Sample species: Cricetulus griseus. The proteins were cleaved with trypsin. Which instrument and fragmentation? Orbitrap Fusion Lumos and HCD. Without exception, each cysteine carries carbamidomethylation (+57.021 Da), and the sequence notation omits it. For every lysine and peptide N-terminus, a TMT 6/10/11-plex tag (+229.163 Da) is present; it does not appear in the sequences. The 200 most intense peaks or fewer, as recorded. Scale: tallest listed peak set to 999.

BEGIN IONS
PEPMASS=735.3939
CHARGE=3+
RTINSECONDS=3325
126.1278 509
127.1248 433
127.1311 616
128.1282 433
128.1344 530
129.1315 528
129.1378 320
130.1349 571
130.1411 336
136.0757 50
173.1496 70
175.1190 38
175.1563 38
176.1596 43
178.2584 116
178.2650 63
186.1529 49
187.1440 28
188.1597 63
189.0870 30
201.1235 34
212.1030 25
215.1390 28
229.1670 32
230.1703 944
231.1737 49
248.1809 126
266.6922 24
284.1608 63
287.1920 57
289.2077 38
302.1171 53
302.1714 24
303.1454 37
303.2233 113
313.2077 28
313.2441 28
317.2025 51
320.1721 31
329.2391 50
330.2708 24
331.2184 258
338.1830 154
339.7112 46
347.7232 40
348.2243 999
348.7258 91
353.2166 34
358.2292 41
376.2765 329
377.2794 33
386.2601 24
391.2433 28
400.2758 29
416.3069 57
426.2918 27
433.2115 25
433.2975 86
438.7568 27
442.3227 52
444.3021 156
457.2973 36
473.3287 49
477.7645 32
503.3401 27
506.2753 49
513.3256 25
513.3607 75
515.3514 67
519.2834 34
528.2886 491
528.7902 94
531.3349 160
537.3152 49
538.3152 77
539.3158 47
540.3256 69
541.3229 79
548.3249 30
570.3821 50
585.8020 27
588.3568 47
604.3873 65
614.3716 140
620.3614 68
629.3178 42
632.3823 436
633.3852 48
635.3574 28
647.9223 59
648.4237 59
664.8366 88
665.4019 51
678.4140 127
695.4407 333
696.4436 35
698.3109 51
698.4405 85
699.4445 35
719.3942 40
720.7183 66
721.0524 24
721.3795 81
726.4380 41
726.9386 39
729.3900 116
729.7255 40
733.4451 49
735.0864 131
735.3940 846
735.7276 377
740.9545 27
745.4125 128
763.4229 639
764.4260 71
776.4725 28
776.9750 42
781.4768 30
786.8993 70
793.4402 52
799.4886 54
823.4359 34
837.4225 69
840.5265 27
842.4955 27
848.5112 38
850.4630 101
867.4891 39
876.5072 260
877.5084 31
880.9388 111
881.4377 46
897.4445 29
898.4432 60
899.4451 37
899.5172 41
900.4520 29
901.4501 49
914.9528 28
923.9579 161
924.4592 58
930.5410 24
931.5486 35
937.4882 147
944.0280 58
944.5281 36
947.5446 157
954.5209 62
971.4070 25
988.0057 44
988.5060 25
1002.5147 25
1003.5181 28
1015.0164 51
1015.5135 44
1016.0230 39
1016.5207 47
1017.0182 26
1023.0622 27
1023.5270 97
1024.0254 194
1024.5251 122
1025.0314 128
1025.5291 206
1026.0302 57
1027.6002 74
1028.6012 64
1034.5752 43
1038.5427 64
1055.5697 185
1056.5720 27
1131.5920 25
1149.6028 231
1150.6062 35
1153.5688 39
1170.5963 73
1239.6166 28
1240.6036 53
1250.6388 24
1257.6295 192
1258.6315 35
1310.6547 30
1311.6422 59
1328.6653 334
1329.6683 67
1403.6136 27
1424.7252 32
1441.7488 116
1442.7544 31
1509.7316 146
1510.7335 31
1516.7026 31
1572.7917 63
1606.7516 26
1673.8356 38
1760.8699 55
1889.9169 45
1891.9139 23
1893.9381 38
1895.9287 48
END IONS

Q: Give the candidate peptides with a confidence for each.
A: TLSTMIASDTSGDYRK
Match probability: 0.99
Next best: none close

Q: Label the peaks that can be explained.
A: y1 = 376.2765; y2 2+ = 266.6922; y3 = 695.4407; y3 2+ = 348.2243; y5 = 867.4891; y6 = 954.5209; y6 2+ = 477.7645; y7 = 1055.5697; y7 2+ = 528.2886; y8 = 1170.5963; y8 2+ = 585.8020; y9 = 1257.6295; y9 2+ = 629.3178; y10 = 1328.6653; y10 2+ = 664.8366; y11 = 1441.7488; y11 2+ = 721.3795; y12 = 1572.7917; y12 2+ = 786.8993; y13 = 1673.8356; y13 2+ = 837.4225; y14 = 1760.8699; y14 2+ = 880.9388; y15 2+ = 937.4882; b1 = 331.2184; b2 = 444.3021; b3 = 531.3349; b4 = 632.3823; b5 = 763.4229; b6 = 876.5072; b7 = 947.5446; b8 = 1034.5752; b9 = 1149.6028; b13 = 1509.7316; b15 2+ = 914.9528; y2-NH3 = 515.3514; y3-NH3 = 678.4140; y3-NH3 2+ = 339.7112; y4-NH3 = 793.4402; y5-NH3 = 850.4630; y7-NH3 = 1038.5427; y7-H2O 2+ = 519.2834; y8-NH3 = 1153.5688; y9-H2O = 1239.6166; y9-NH3 = 1240.6036; y10-H2O = 1310.6547; y10-NH3 = 1311.6422; y11-NH3 = 1424.7252; b2-H2O = 426.2918; b3-H2O = 513.3256; b4-H2O = 614.3716; b5-H2O = 745.4125; b9-H2O = 1131.5920; a1 = 303.2233; a2 = 416.3069; a3 = 503.3401; a4 = 604.3873; a6 = 848.5112; parent-H2O 3+ = 729.3900; parent 3+ = 735.3940; internal ST = 189.0870; internal LS = 201.1235; internal LST-H2O = 284.1608; internal LST = 302.1714; internal YR = 320.1721; internal LSTM = 433.2115; imm(Y) = 136.0757; tag ion = 230.1703; tag reporter = 126.1278; tag reporter = 127.1248; tag reporter = 127.1311; tag reporter = 128.1282; tag reporter = 128.1344; tag reporter = 129.1315; tag reporter = 129.1378; tag reporter = 130.1349; tag reporter = 130.1411; tag ion 13C = 231.1737; y3 2+ 13C = 348.7258; y1 13C = 377.2794; y7 2+ 13C = 528.7902; b4 13C = 633.3852; y3 13C = 696.4436; parent-H2O 3+ 13C = 729.7255; parent 3+ 13C = 735.7276; b5 13C = 764.4260; b6 13C = 877.5084; y14 2+ 13C = 881.4377; y7 13C = 1056.5720; b9 13C = 1150.6062; y9 13C = 1258.6315; y10 13C = 1329.6683; y11 13C = 1442.7544; b13 13C = 1510.7335

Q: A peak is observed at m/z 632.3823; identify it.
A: That peak, m/z 632.3823, is b4: the first 4 residues (TLST), charge 1+.

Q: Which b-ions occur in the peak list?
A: b1, b2, b3, b4, b5, b6, b7, b8, b9, b13 and b15.